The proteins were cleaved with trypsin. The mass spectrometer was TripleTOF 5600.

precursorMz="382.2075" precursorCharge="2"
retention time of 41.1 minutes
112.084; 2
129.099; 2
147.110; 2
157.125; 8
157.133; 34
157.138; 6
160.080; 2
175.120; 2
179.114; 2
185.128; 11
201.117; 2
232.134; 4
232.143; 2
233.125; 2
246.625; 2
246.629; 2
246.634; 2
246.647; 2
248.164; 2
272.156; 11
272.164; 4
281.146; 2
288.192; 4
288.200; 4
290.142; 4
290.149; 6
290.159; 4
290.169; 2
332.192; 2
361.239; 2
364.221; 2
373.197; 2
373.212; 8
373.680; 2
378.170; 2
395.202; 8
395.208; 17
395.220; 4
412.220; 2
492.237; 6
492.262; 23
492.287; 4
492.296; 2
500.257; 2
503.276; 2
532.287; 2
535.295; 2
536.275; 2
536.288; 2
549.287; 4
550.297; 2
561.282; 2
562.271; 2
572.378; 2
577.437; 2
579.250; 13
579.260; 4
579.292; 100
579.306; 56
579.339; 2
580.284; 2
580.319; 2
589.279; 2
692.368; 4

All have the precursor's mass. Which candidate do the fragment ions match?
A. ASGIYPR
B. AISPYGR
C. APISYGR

B, peptide AISPYGR.

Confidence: very strong, 99%
Assignments:
175.120 y1
232.143 y2
395.202 y3
492.262 y4
246.634 y4^2+
579.292 y5
290.149 y5^2+
692.368 y6
185.128 b2
272.164 b3
532.287 b5
378.170 y3-17
561.282 y5-18
562.271 y5-17
281.146 y5-18^2+
157.133 a2
373.197 p-18^2+